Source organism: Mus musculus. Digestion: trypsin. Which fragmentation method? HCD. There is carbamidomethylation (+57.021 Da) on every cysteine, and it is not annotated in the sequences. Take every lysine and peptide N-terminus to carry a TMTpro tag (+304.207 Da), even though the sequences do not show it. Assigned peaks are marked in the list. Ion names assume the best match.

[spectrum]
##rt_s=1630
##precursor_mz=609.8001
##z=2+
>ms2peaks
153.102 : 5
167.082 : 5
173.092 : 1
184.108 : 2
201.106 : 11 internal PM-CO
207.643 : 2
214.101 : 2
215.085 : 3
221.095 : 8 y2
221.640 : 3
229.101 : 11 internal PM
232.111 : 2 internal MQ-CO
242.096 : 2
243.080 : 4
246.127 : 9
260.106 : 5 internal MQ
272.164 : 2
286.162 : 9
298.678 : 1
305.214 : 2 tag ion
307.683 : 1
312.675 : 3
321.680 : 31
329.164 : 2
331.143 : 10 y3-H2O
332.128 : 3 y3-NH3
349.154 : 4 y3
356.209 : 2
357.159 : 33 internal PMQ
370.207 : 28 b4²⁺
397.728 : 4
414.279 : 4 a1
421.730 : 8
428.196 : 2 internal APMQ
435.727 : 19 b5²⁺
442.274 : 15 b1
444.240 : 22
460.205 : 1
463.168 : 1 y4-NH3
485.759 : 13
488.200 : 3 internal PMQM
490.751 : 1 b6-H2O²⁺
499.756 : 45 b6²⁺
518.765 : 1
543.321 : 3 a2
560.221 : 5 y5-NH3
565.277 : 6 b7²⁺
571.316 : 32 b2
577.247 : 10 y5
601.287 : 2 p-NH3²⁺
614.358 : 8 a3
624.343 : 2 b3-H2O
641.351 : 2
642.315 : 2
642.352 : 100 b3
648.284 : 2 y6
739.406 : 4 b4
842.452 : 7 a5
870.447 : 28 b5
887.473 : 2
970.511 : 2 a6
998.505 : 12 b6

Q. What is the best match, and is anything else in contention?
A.
1. HEAPMQMA, almost certain

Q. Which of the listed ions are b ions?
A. b1, b2, b3, b4, b5, b6 and b7.

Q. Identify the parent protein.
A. Ras-related protein Rab-3C (Rab3c, P62823), residues 3 to 10.